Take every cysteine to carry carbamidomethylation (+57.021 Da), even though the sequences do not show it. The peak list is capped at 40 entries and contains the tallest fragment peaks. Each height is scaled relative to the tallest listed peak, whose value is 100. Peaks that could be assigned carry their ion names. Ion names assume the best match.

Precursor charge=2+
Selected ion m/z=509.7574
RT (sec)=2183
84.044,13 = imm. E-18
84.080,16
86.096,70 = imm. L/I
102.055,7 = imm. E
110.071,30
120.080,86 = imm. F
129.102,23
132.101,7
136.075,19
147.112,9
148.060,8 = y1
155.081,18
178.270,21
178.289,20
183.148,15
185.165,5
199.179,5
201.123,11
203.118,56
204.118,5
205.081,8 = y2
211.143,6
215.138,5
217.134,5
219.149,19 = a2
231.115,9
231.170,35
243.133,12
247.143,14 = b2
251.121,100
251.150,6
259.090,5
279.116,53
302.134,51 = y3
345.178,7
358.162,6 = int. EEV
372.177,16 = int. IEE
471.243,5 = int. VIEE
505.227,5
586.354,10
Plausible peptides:
1. FVIEEVPGE - about even, 40%

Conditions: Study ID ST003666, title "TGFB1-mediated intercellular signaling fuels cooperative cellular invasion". Material from Homo sapiens was analysed. The study asks how leader and follower cell subpopulations, isolated from a collectively invading cancer cell population by image-guided selection (SaGA), communicate during cooperative invasion. Conditioned media from the two subpopulations were compared by label-free proteomics to define differences in their secreted proteins. Protease used: trypsin. The peptide ions were fragmented by HCD; the mass spectrometer was Thermo Orbitrap Fusion Lumos Tribrid.